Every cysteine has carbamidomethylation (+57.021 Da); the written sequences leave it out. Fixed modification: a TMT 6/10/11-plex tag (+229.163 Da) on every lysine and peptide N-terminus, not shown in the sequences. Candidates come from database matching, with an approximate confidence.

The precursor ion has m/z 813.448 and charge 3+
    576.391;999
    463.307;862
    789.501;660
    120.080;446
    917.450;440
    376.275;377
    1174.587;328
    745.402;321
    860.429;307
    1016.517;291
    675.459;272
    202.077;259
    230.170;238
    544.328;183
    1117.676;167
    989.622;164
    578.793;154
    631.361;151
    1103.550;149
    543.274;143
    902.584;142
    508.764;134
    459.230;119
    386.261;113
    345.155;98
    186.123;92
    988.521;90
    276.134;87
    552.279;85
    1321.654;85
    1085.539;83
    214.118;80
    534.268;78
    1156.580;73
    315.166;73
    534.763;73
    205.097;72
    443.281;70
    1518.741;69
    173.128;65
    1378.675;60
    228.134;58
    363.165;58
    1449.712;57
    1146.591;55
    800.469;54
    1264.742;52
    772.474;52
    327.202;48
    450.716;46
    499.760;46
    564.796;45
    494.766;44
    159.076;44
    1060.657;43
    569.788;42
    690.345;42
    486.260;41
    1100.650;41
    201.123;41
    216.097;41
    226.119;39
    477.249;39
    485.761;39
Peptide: GVGTSNN[Deamidated]GVSAFGASINVLSK
Confidence in the match: fair
Alternative assignments: GVGTSNN[Deamidated]GVSAFGASINVISK - speculative
Measured neutral mass: 2437.322 Da
Fragment ions, assuming the first:
    576.391;999 = y3
    463.307;862 = y2
    789.501;660 = y5
    120.080;446 = immonium F
    917.450;440 = b8
    376.275;377 = y1
    1174.587;328 = b11
    745.402;321 = b6
    860.429;307 = b7
    1016.517;291 = b9
    675.459;272 = y4
    202.077;259 = unknown
    230.170;238 = whole tag
    544.328;183 = b4
    1117.676;167 = y9
    989.622;164 = y7
    578.793;154 = unknown
    631.361;151 = b5
    1103.550;149 = b10
    543.274;143 = unknown
    902.584;142 = y6
    508.764;134 = unknown
    459.230;119 = unknown
    386.261;113 = b2
    345.155;98 = unknown
    186.123;92 = int(NV-CO)
    988.521;90 = a9
    276.134;87 = int(AFG)
    552.279;85 = unknown
    1321.654;85 = b12
    1085.539;83 = b10-H2O
    214.118;80 = int(NV)
    534.268;78 = unknown
    1156.580;73 = b11-H2O
    315.166;73 = int(SIN)
    534.763;73 = unknown
    205.097;72 = int(FG)
    443.281;70 = b3
    1518.741;69 = b15-H2O
    173.128;65 = int(SI-CO)
    1378.675;60 = b13
    228.134;58 = int(IN)
    363.165;58 = int(SAFG)
    1449.712;57 = b14
    1146.591;55 = a11
    800.469;54 = unknown
    1264.742;52 = y10
    772.474;52 = y5-NH3
    327.202;48 = int(INV)
    450.716;46 = unknown
    499.760;46 = unknown
    564.796;45 = unknown
    494.766;44 = unknown
    159.076;44 = int(GT)
    1060.657;43 = y8
    569.788;42 = unknown
    690.345;42 = unknown
    486.260;41 = unknown
    1100.650;41 = y9-NH3
    201.123;41 = int(SI)
    216.097;41 = int(GAS)
    226.119;39 = unknown
    477.249;39 = unknown
    485.761;39 = unknown

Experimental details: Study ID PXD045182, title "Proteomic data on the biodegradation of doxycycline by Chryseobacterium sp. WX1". Source organism: Chryseobacterium sp. P567. Enzyme: trypsin. MS/MS on Orbitrap Exploris 480, fragmentation by HCD.